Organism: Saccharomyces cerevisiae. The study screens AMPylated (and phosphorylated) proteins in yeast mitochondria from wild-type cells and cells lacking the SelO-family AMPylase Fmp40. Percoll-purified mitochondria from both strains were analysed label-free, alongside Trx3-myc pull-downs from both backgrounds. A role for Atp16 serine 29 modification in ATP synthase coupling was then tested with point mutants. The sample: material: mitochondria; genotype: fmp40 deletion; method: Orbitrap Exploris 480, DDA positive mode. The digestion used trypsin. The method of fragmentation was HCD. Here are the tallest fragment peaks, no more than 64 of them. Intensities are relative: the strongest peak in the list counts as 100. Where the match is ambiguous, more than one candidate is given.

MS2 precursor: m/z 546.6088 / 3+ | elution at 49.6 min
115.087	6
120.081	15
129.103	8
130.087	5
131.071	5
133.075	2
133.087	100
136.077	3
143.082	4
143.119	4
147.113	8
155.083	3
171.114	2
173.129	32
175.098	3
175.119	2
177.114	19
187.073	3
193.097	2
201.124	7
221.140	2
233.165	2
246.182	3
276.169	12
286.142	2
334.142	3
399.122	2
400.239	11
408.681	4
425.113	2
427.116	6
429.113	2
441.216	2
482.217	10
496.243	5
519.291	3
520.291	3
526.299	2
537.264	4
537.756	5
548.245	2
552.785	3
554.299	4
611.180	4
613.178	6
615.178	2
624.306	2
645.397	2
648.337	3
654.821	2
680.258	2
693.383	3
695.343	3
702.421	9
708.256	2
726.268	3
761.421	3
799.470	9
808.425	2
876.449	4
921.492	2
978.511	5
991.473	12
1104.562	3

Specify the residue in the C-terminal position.
Arginine (R).

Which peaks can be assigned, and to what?
173.129 = a2; 120.081 = imm. F; 276.169 = y2; 991.473 = y8; 201.124 = b2; 496.243 = y8++; 876.449 = y7; 1104.562 = y9; 761.421 = y6; 334.142 = int EGF; 648.337 = y5; 519.291 = y4; 552.785 = y9++; 175.119 = y1; 624.306 = b11++; 654.821 = y11++

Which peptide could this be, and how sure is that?
SIEGFLN[Deamidated]DLEKDTR 99%

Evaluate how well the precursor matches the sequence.
The theoretical m/z is 546.6054, which gives an error of +6.2 ppm.

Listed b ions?
b2 and b11.

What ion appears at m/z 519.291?
For m/z 519.291, the assignment is y4: the last 4 residues (KDTR), charge 1+.